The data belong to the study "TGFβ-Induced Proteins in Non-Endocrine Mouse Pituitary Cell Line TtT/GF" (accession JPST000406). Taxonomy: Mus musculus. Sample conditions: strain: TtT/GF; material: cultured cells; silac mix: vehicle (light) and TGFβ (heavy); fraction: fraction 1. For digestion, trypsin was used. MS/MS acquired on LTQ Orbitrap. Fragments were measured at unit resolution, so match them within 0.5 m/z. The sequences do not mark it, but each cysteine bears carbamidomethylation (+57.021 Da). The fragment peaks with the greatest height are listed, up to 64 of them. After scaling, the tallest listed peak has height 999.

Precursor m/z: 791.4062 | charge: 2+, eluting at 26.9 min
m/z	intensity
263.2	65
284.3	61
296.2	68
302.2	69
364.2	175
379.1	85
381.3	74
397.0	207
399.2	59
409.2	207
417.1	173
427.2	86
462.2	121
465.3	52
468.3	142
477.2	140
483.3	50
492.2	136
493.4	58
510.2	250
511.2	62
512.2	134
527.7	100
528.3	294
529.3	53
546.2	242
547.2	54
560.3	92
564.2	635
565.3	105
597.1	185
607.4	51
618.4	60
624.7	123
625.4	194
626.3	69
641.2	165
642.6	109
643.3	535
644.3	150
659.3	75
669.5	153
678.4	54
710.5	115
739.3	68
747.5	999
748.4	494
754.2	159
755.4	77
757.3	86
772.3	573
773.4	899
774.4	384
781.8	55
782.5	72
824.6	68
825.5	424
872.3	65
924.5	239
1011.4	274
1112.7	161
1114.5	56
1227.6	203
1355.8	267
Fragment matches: {"y4": 468.3, "y5": 597.1, "y6": 710.5, "y7": 825.5, "y8": 924.5, "y9": 1011.4, "y10": 1112.7, "y11": 1227.6, "y13": 1355.8, "y13²⁺": 678.4, "b3": 284.3, "b8": 757.3, "b9": 872.3, "b11": 1114.5, "y13-H2O²⁺": 669.5, "b8-H2O": 739.3, "precursor-H2O²⁺": 782.5}
Best candidate: ILGADTSVDLEETGR(+6) [very strong, 99%]
Modifications: a heavy SILAC label on R15
Molecular formula: C59[13C]6H110N18O27
Monoisotopic mass: 1580.7989 Da
Error: -0.7 ppm
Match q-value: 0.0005
Source protein: ATP synthase F(1) complex subunit alpha, mitochondrial (Atp5f1a, Q03265)
Location: 59-73
Organism: Mus musculus